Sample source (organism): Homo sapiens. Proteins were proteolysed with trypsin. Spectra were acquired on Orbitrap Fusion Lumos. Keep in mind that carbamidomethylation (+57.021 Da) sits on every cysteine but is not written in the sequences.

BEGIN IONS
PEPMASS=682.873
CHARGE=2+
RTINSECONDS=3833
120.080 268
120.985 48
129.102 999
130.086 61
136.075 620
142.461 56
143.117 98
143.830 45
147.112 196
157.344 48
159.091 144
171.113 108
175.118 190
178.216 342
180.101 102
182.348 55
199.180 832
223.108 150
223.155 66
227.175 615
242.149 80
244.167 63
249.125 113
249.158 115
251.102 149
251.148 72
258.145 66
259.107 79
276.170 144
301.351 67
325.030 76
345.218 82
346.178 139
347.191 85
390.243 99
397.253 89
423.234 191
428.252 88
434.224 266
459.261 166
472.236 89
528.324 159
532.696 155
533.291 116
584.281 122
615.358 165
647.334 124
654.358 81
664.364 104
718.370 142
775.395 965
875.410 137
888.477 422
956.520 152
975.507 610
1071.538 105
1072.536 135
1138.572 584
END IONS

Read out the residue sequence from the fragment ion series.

Precursor: m/z 682.873; charge: 2+; neutral mass: 1363.731 Da.

The y-ion series, read from the C-terminus, with a start of 19.018 (water plus a proton):
y1 147.112: +128.094 = K
y3 347.191: +200.079 = a gap consistent with A + E
y4 434.224: +87.033 = S
y5 533.291: +99.067 = V
y6 647.334: +114.043 = N
y7 718.370: +71.036 = A
y8 775.395: +57.025 = G
y9 888.477: +113.082 = L/I
y10 975.507: +87.030 = S
y11 1138.572: +163.065 = Y
Spacing between the final y ion and MH+: 226.17 = perhaps L/I + L/I

The steps fix <226.17>YSLGANVS<200.079>K, where a mass stands for residues that they leave open. I and L are not distinguished.

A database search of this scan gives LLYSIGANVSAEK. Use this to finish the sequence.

226.17: LL, 226.168 by calculation
200.079: AE, 200.080 by calculation
The whole peptide comes to 1363.735 Da, against 1363.731 measured.

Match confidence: 99%
Ions assigned:
y1-H2O+	129.102
y1-NH3+	130.086
imm(Y)	136.075
int. IG-CO	143.117
y1+	147.112
int. IG	171.113
a2+	199.180
int. YS-CO	223.108
b2+	227.175
int. IGA	242.149
int. YS	251.102
y2-H2O+	258.145
y3+	347.191
y4+	434.224
b4-H2O+	459.261
y5+	533.291
y6+	647.334
y7+	718.370
y8+	775.395
y9+	888.477
y10+	975.507
y11+	1138.572